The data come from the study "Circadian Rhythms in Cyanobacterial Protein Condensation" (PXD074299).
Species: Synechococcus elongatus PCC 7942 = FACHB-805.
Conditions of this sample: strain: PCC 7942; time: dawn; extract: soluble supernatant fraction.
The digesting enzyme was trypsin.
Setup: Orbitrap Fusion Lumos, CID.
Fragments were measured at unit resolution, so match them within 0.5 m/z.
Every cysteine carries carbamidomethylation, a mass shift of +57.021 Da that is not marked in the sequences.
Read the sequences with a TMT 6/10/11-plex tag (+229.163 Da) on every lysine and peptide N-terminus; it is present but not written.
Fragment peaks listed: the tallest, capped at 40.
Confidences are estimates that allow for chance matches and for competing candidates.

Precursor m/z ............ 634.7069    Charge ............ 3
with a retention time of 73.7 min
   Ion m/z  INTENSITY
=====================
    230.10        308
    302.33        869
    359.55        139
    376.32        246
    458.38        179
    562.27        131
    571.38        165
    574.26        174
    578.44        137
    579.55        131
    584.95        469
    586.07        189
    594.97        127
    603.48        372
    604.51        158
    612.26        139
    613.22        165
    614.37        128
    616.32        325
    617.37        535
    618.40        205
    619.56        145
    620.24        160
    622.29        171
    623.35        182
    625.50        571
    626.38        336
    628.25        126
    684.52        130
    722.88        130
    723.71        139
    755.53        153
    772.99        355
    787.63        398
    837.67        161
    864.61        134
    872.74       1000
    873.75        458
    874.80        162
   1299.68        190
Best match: VELLAQATEDARK (99%)
PTMs: only the fixed ones | Molecular formula: C77[13C]8H146N20[15N]2O26 | Theoretical neutral mass: 1901.0988 Da | Backbone bonds with an ion: 7 of 12 | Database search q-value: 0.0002 | From protein: SIMPL domain-containing protein (Synpcc7942_2326, Q31KR3) | Residues: 178-190 | Neutral mass: 1901.099 Da
Matched peaks:
* 302.33 = y3 2+
* 376.32 = y1
* 458.38 = b2
* 571.38 = b3
* 574.26 = y8 2+
* 603.48 = y3
* 604.51 = y3 isotope
* 684.52 = b4
* 722.88 = y11 2+
* 755.53 = b5
* 787.63 = y12 2+
* 1299.68 = b10